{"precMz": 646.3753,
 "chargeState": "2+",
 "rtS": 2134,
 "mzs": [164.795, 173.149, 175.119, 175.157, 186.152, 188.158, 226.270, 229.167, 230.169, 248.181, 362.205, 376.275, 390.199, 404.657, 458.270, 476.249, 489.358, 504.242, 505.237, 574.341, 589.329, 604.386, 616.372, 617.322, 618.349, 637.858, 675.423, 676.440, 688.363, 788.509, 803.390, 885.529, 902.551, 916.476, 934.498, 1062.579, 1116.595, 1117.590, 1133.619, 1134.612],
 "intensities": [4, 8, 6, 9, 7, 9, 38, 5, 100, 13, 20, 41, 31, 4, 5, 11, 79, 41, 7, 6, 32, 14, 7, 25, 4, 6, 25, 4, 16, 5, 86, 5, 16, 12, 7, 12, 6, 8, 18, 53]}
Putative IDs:
1) (+229.16)-C(+57.02)NIADIK(+229.16) (0.99)
Calculated monoisotopic mass: 1290.7372 Da | Explained intensity: 70%
Annotated peaks:
376.275 y1
489.358 y2
604.386 y3
675.423 y4
788.509 y5
902.551 y6
390.199 b1
504.242 b2
617.322 b3
688.363 b4
803.390 b5
916.476 b6
885.529 y6-NH3
362.205 a1
476.249 a2
589.329 a3
637.858 precursor-NH3²⁺
230.169 whole tag

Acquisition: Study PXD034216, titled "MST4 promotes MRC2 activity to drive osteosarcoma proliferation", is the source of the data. Organism(s): Homo sapiens. Conditions of this sample: strain: SaOS-2; material: osteosarcoma cells; tmt mix: MST4 overexpression and empty vector control, three replicates each. The proteins underwent trypsin digestion. Acquisition: HCD on Orbitrap Fusion.